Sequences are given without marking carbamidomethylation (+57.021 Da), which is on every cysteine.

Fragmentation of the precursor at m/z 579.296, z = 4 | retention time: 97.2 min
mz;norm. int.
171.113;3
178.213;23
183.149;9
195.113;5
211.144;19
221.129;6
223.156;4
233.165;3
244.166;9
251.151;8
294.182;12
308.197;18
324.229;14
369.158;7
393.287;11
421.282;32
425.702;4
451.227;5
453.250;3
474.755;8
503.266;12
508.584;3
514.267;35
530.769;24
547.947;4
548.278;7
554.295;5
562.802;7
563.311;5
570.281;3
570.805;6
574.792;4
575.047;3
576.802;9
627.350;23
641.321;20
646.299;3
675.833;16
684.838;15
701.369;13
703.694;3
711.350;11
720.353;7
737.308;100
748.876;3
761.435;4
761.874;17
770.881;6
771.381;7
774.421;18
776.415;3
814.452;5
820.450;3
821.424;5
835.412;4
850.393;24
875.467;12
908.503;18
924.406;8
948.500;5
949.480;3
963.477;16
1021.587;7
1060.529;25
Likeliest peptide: AVQHREVQGFESATFLGYFK
Estimated confidence: confident
Could also be: none close
PTMs: none | Matched intensity: 34% | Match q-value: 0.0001 | Precursor neutral mass: 2313.155 Da
Peaks accounted for:
- y4, 514.267
- y5, 627.350
- b11++, 641.321
- y6, 774.421
- b14-H2O++, 761.874
- b12-H2O++, 675.833
- b12++, 684.838
- y7, 875.467
- b9++, 503.266
- y2, 294.182
- b13-H2O++, 711.350
- b10++, 576.802
- b8++, 474.755
- b14++ M+1, 771.381
- b13++, 720.353
- b14++, 770.881
- b8, 948.500
- b15-H2O++, 835.412
- parent-H2O++++, 574.792
- b7, 820.450
- parent-H2O++++ M+1, 575.047
- b2, 171.113

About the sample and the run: The sample derives from Macaca mulatta. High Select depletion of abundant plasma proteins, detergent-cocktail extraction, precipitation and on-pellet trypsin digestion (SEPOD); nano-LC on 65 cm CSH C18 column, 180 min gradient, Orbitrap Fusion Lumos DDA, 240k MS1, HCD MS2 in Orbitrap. enzyme=trypsin. Instrument = Orbitrap Fusion Lumos; fragmentation = HCD.